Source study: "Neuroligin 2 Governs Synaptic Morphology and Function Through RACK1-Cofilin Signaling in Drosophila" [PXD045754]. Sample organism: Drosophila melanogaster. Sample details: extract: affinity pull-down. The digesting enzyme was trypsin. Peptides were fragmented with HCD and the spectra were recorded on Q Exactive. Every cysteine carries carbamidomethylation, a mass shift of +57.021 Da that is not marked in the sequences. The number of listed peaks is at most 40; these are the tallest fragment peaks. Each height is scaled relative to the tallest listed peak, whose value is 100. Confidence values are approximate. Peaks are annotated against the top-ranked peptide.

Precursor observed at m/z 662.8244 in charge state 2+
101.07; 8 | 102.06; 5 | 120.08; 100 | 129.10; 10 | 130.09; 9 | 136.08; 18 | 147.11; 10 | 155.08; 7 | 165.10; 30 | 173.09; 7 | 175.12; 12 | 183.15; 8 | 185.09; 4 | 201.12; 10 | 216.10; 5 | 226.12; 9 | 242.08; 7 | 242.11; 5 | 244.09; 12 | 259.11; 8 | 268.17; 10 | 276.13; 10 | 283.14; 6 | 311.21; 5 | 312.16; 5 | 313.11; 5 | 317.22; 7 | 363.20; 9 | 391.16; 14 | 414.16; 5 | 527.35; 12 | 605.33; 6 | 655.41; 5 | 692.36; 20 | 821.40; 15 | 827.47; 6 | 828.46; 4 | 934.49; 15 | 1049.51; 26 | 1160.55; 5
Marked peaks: y1 +R = 175.12, y3 +ST = 363.20, y5 +LE = 605.33, y6 +S = 692.36, y7 +E = 821.40, y8 +L = 934.49, y9 +D = 1049.51, b2 +FQ = 276.13, b3 +D = 391.16, y10-NH3 = 1160.55, b2-NH3 = 259.11, int(SL) = 201.12, int(QD-CO) = 216.10, int(QD) = 244.09, imm. Q = 101.07, imm. E = 102.06, imm. F = 120.08
Suggested sequence: FQDLESLESTR
P(correct): 99%
Next best: n/a
Mods: none
Formula: C56H89N15O22
Explained intensity: 59%
Bonds covered: 7 of 10
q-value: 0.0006
Protein match: GH11294p (SmydA-1, Q7K561)
Protein's organism: Drosophila melanogaster
Residues whose order the peaks leave open: F1-Q2, L7-E8, S9-T10